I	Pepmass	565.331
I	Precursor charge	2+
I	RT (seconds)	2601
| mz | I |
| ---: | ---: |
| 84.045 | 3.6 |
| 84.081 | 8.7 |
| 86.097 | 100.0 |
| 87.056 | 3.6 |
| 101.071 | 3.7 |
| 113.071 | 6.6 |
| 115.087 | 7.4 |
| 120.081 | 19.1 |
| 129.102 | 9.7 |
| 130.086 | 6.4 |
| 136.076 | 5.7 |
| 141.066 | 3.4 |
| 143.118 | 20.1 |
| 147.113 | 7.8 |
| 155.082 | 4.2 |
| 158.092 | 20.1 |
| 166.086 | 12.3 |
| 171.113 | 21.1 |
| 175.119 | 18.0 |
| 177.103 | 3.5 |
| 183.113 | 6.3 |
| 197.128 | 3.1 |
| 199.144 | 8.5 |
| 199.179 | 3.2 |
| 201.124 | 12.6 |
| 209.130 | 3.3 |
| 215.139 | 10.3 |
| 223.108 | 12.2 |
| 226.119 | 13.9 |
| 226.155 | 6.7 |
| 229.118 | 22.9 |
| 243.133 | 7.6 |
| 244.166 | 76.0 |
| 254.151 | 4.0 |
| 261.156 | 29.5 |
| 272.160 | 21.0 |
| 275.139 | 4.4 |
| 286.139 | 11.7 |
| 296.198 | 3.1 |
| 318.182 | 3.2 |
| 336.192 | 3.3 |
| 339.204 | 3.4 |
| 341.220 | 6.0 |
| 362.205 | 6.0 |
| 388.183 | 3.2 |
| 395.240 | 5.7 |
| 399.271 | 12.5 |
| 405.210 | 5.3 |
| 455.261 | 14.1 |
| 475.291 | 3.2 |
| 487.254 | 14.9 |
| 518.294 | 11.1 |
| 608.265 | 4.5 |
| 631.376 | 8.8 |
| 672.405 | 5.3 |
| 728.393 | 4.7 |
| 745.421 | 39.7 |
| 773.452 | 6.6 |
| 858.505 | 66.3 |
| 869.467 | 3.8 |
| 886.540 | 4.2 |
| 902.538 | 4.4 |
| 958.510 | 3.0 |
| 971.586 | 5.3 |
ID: [+57.0215]-TLINILTER
Confidence in the match: probable, 85%
Other possibilities: nothing close
Chemical formula: C49H88N14O16
Protein: Annexin A3 (Anxa3, O35639)
Measured neutral mass: 1128.647 Da
Residues whose order the peaks leave open: T7-E8
Assigned peaks: 84.045 imm(E-H2O); 86.097 imm(L/I); 87.056 imm(N); 158.092 y1-NH3; 175.119 y1; 197.128 internal-LT-H2O; 215.139 internal-LT; 244.166 a2; 254.151 b2-H2O; 272.160 b2; 341.220 internal-LIN; 388.183 y3-NH3; 405.210 y3; 518.294 y4; 631.376 y5; 728.393 y6-NH3; 745.421 y6; 858.505 y7; 971.586 y8

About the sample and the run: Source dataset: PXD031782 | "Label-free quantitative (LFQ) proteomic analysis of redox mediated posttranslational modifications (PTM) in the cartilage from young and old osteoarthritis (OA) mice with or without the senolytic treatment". The sample under study is from Mus musculus. Protein cleavage by trypsin. Spectra from Q Exactive HF.